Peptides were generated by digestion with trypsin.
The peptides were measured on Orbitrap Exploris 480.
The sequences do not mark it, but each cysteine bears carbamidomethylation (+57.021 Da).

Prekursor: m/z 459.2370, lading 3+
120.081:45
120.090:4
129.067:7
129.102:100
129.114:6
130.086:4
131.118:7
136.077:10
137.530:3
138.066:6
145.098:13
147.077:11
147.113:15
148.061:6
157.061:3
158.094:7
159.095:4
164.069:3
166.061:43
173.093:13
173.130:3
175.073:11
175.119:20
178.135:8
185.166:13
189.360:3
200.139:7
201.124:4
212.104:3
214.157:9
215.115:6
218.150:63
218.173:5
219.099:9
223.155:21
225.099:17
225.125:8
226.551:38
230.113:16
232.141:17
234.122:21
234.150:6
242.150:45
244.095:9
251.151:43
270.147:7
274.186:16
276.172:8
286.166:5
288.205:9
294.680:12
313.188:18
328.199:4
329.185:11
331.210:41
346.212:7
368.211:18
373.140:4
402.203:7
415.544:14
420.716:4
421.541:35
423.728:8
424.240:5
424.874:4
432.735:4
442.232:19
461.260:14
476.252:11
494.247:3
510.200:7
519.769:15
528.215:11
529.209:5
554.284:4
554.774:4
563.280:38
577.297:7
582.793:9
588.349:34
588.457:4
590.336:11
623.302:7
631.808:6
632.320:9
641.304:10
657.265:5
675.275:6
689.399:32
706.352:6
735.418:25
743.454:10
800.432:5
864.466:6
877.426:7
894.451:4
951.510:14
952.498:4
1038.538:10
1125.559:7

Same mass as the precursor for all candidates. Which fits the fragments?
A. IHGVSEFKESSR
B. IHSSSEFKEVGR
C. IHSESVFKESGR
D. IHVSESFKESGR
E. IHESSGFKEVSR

Chosen: B (IHSSSEFKEVGR). The matched b and y ions number 5 for A, 16 for B, 8 for C, 6 for D and 5 for E.

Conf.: almost certain, 99%
Peak annotations: 120.081 = imm F | 129.114 = imm R | 158.094 = y1-NH3 | 175.119 = y1 | 215.115 = y2-NH3 | 223.155 = a2 | 232.141 = y2 | 251.151 = b2 | 286.166 = y5-NH3++ | 294.680 = y5++ | 331.210 = y3 | 368.211 = y6++ | 421.541 = y11+++ | 423.728 = y7-H2O++ | 432.735 = y7++ | 476.252 = y8++ | 519.769 = y9++ | 554.284 = y10-H2O++ | 554.774 = y10-NH3++ | 563.280 = y10++ | 588.349 = y5 | 623.302 = y11-NH3++ | 631.808 = y11++ | 735.418 = y6 | 864.466 = y7 | 1038.538 = y9 | 1125.559 = y10